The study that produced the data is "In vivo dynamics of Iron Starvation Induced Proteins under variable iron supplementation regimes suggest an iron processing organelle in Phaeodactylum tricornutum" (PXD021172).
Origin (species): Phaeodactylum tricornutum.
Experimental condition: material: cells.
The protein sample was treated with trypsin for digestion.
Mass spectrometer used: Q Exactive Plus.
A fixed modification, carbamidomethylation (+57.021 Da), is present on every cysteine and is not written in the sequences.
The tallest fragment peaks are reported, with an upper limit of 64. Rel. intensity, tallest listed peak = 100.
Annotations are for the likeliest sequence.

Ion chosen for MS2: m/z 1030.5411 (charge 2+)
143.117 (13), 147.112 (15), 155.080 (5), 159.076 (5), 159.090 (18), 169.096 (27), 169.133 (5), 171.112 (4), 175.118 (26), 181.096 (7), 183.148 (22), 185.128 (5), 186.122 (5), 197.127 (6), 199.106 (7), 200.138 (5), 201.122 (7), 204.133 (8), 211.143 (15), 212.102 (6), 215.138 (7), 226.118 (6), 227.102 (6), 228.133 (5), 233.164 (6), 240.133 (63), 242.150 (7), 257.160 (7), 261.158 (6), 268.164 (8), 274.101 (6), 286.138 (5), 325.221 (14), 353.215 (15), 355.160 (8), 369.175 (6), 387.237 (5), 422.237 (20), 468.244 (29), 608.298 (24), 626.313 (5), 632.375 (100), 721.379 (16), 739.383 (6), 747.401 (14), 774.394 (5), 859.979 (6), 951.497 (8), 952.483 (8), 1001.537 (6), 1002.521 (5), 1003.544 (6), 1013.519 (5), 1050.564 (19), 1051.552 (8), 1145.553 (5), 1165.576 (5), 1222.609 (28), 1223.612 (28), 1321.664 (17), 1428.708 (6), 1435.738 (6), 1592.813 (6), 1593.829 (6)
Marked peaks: [(143.12, "int LG-28"), (147.11, "y1"), (159.08, "int GT"), (169.10, "b2"), (171.11, "int LG"), (183.15, "int PL-28"), (185.13, "int AL"), (197.13, "int TL-18"), (200.14, "y2-18"), (201.12, "y2-17"), (211.14, "int PL"), (215.14, "int TL"), (240.13, "b3"), (268.16, "int PLG"), (274.10, "int DGT"), (286.14, "int LDG"), (325.22, "a4"), (353.22, "b4"), (422.24, "y4"), (468.24, "b5"), (608.30, "b7-18"), (626.31, "b7"), (632.38, "y6"), (721.38, "b8-18"), (747.40, "y7"), (951.50, "y9"), (1050.56, "y10"), (1165.58, "y11"), (1222.61, "y12"), (1223.61, "y12+i"), (1321.66, "y13"), (1428.71, "b15"), (1592.81, "y16"), (1593.83, "y16+i")]
Candidates:
* PAALDGTLVGDVGFDPLGFAK (99%)
PTMs: none | Theoretical neutral mass: 2059.0626 Da | Precursor mass error: +2.4 ppm | Explained intensity: 73% | Bond coverage: 14 of 20 | Protein's organism: Phaeodactylum tricornutum | Precursor neutral mass: 2059.068 Da